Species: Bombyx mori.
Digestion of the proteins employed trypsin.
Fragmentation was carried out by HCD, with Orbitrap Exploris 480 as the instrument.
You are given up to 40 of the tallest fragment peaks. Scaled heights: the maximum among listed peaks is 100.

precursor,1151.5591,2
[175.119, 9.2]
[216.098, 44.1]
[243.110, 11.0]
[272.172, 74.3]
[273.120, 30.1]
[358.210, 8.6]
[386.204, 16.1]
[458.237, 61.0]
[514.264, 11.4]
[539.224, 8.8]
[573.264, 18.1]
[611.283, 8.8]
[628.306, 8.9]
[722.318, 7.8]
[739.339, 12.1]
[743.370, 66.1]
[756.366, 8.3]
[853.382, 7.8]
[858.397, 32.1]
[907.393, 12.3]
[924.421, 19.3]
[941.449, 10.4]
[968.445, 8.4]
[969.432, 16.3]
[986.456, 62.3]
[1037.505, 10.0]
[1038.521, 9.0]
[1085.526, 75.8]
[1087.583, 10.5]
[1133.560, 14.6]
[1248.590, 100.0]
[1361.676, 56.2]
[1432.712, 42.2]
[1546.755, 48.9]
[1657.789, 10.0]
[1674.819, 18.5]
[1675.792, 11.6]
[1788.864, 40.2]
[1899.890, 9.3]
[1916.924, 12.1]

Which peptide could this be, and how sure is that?
NTGLQNQNALYVQDGLDGEPR
ID confidence: confident, 99%

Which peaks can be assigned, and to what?
y11 1248.590, y10 1085.526, y2 272.172, y7 743.370, y9 986.456, y4 458.237, y12 1361.676, y14 1546.755, b2 216.098, y13 1432.712, y16 1788.864, y8 858.397, b3 273.120, b9-NH3 924.421, y15 1674.819, y5 573.264, y9-NH3 969.432, b4 386.204, b7-NH3 739.339, y17 1916.924, b5 514.264, internal QN 243.110, b9 941.449, y15-NH3 1657.789, b10-NH3 1037.505, y17-NH3 1899.890, y1 175.119, b6 628.306, b6-NH3 611.283, a4 358.210, y9-H2O 968.445, b7 756.366, b8-NH3 853.382

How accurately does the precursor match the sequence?
m/z (calc) = 1151.5566; error = +2.2 ppm.